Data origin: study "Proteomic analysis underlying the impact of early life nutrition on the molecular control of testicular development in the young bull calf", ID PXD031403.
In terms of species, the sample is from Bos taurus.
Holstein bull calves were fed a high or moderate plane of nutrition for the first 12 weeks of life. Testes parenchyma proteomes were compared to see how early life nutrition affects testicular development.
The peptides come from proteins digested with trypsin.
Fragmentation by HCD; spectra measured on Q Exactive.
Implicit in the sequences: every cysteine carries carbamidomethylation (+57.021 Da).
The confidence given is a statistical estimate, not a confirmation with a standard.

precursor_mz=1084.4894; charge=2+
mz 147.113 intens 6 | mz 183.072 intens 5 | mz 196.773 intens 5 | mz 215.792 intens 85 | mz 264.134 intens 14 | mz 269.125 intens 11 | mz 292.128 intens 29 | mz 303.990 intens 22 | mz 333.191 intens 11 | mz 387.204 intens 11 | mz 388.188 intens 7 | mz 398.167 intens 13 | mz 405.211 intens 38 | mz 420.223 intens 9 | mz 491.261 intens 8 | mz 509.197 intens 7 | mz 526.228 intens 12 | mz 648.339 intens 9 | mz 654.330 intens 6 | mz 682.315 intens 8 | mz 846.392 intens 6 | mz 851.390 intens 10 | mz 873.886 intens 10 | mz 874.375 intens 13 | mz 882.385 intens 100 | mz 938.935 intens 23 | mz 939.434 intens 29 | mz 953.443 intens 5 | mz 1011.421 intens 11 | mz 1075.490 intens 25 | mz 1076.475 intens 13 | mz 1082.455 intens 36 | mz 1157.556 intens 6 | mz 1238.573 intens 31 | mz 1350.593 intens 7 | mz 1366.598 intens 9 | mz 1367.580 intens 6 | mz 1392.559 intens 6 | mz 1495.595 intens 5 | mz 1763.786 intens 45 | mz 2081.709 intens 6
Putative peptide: QYLPGNEQGVACSGSEASWK
ID confidence: 99%
Chemical formula: C92H138N26O33S | Monoisotopic mass: 2166.9640 Da | Error: +0.1 ppm | Explained intensity: 58% | Bonds covered: 10 of 19 | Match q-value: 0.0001 | Protein match: Probable cytosolic iron-sulfur protein assembly protein CIAO1 (CIAO1, Q32PJ6) | Species: Bos taurus | Order not fixed by the main ion series: Q1-Y2, P4-E7, Q8-V10, S13-E16
Assignments: y1 +K (147.11); y2 +W (333.19); y3 +S (420.22); y4 +A (491.26); y8 (851.39); y9 +C (1011.42); y10 +A (1082.46); y13 +QGV (1366.60); y17^2 (882.39); y18^2 +L (938.94); b2 +QY (292.13); b3 +L (405.21); b11 (1157.56); b3-H2O (387.20); b3-NH3 (388.19); a2 (264.13); p-H2O^2 (1075.49); internal-PGN (269.13); internal-PGNE (398.17); internal-PGNEQ (526.23); y18^2 13C (939.43)